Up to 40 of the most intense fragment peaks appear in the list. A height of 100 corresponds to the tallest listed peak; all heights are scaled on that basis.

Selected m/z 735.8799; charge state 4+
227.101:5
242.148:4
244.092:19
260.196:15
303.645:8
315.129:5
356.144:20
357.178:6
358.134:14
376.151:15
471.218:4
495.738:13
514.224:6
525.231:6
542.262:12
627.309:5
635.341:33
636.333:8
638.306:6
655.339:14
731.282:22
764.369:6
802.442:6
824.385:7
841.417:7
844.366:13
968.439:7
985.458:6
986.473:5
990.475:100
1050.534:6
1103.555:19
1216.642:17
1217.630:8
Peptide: NAGDIALWSGIAAGADQIIIPEEPYDIK
How sure: high, 90%
PTMs: none
Formula: C133H206N32O43
Precursor error: -0.4 ppm
Backbone bonds with an ion: 12 of 27
Species: Streptococcus mutans
Observed mass: 2939.490 Da
Peak annotations:
227.10	PE internal
242.15	QI internal
244.09	DQ internal
260.20	y2
315.13	ADQ internal
356.14	PEE internal
357.18	DQI internal
358.13	b4
376.15	PYD internal
471.22	b5
495.74	y8^2
525.23	b6-NH3
542.26	b6
635.34	y5
638.31	b7-NH3
655.34	b7
731.28	PEEPYD internal
764.37	y6
824.39	b8-NH3
841.42	b8
968.44	b10-NH3
985.46	b10
990.48	y8
1050.53	y20^2
1103.56	y9
1216.64	y10

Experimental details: The sample was sourced from Streptococcus mutans serotype C. Conditions of this sample: material: cytoplasmic membrane; medium: Terleckyj defined medium; genotype: srtA deletion. Proteins were subjected to digestion with trypsin. The peptides were measured on Q Exactive HF.